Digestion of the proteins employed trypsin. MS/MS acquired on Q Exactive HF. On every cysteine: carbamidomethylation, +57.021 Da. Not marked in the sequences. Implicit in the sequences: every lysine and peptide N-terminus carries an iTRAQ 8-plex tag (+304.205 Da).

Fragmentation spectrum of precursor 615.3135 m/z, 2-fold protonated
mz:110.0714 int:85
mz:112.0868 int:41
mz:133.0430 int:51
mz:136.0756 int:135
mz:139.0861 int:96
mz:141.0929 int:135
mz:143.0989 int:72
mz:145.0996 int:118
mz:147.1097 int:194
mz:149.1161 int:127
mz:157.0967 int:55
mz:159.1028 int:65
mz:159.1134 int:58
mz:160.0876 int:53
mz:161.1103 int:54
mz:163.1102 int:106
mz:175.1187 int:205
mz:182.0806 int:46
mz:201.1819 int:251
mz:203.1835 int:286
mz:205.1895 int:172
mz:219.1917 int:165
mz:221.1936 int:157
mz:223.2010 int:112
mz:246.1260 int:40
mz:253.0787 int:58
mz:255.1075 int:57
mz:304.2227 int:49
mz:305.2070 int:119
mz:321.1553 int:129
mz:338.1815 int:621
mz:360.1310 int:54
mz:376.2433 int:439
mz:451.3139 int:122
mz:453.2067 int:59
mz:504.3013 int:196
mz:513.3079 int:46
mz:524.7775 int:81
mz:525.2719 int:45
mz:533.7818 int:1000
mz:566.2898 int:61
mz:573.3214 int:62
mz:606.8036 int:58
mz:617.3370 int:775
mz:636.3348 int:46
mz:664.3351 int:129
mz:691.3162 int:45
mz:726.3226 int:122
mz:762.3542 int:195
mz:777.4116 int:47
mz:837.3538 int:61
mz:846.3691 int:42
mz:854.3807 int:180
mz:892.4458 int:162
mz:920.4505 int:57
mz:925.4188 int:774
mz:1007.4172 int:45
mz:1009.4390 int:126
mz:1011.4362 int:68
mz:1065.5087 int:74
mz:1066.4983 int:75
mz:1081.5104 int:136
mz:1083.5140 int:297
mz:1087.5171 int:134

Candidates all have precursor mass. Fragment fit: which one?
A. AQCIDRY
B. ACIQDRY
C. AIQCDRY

Answer A: AQCIDRY.

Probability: 99%
Identified fragments: 112.0868 R-NH3 immonium, 133.0430 C(cam) immonium, 136.0756 Y immonium, 182.0806 y1, 321.1553 y2-NH3, 338.1815 y2, 376.2433 b1, 453.2067 y3, 504.3013 b2, 524.7775 b6(2+), 566.2898 y4, 606.8036 precursor-NH3(2+), 636.3348 a3, 664.3351 b3, 726.3226 y5, 777.4116 b4, 837.3538 y6-NH3, 854.3807 y6, 892.4458 b5